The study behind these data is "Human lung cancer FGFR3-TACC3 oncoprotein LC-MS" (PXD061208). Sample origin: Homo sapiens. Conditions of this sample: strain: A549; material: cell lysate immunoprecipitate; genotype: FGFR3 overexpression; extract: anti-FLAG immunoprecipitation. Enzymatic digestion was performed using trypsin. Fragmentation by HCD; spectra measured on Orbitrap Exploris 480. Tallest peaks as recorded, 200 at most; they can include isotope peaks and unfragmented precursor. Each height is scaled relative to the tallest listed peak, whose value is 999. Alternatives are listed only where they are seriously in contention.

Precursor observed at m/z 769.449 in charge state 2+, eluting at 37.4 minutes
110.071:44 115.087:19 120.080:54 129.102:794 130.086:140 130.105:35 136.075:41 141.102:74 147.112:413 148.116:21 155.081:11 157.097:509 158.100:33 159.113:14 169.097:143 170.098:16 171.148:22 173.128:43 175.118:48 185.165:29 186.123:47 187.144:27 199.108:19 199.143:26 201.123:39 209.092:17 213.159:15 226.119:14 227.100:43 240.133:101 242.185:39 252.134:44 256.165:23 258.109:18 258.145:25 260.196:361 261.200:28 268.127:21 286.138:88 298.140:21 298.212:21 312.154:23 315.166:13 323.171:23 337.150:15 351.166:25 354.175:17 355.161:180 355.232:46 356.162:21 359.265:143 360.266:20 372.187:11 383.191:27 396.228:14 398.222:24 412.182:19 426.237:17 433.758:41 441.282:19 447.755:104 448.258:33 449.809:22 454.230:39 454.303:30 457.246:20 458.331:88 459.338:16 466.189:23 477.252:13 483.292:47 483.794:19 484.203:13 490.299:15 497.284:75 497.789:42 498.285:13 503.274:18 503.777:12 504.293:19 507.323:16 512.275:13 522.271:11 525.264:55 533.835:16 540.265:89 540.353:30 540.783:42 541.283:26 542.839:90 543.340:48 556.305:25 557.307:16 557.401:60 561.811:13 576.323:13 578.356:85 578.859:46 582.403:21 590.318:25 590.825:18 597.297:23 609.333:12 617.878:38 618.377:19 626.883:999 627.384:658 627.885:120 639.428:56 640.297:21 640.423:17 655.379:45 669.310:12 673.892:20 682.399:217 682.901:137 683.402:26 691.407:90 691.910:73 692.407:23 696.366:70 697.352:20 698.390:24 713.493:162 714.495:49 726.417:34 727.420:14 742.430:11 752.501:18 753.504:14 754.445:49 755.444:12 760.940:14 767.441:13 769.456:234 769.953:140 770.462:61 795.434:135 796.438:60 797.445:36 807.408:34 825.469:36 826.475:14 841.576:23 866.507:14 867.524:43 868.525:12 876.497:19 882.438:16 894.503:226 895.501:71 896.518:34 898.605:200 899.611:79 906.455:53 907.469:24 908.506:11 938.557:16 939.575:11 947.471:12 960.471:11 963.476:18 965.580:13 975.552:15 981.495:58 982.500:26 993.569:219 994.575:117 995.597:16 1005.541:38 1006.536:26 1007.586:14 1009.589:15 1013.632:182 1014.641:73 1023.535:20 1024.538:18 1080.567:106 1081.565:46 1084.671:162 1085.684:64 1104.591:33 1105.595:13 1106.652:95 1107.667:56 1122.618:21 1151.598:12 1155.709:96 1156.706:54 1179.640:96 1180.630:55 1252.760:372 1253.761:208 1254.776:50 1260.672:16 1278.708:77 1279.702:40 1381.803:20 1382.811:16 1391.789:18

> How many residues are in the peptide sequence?
Residues: 16.

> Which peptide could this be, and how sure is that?
GVEPAADGKGVVVVIK, 99%

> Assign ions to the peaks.
147.11: y1 +K
260.20: y2 +I
359.27: y3 +V
458.33: y4 +V
557.40: y5 +V
713.49: y7 +GV
841.58: y8 +K
898.61: y9 +G
449.81: y9(2+)
1013.63: y10 +D
507.32: y10(2+)
1084.67: y11 +A
542.84: y11(2+)
1155.71: y12 +A
578.36: y12(2+)
1252.76: y13 +P
626.88: y13(2+)
1381.80: y14 +E
691.41: y14(2+)
157.10: b2 +GV
286.14: b3 +E
383.19: b4 +P
454.23: b5 +A
525.26: b6 +A
640.30: b7 +D
882.44: b10 +GKG
981.50: b11 +V
1080.57: b12 +V
540.78: b12(2+)
1179.64: b13 +V
590.32: b13(2+)
1278.71: b14 +V
1391.79: b15 +I
130.09: y1-NH3
242.19: y2-H2O
533.84: y11-H2O(2+)
617.88: y13-H2O(2+)
682.40: y14-H2O(2+)
268.13: b3-H2O
807.41: b9-H2O
963.48: b11-H2O
129.10: a2
258.15: a3
426.24: a5
760.94: p-NH3(2+)
141.10: int PA-CO
169.10: int PA
171.15: int VV-CO
185.17: int VI-CO
186.12: int GK
199.11: int EP-CO
199.14: int VV
209.09: int EP-H2O
213.16: int VI
227.10: int EP
240.13: int PAA
256.17: int GVV
258.11: int AAD
298.14: int EPA
298.21: int VVV
355.16: int PAAD
355.23: int GVVV
372.19: int ADGK
412.18: int PAADG
130.11: a2+i
148.12: y1+i
158.10: b2+i
170.10: int PA+i
261.20: y2+i
356.16: int PAAD+i
360.27: y3+i
459.34: y4+i
541.28: b12(2+)+i
543.34: y11(2+)+i
578.86: y12(2+)+i
590.83: b13(2+)+i
618.38: y13-H2O(2+)+i
627.38: y13(2+)+i
627.89: y13(2+)+2i
682.90: y14-H2O(2+)+i
683.40: y14-H2O(2+)+2i
691.91: y14(2+)+i
692.41: y14(2+)+2i
714.50: y7+i
899.61: y9+i
982.50: b11+i
1014.64: y10+i
1081.57: b12+i
1156.71: y12+i
1253.76: y13+i
1254.78: y13+2i
1279.70: b14+i
1382.81: y14+i

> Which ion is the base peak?
For m/z 626.883, the assignment is y13(2+): the last 13 residues (PAADGKGVVVVIK), charge 2+.

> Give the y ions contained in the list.
y1, y2, y3, y4, y5, y7, y8, y9, y10, y11, y12, y13 and y14.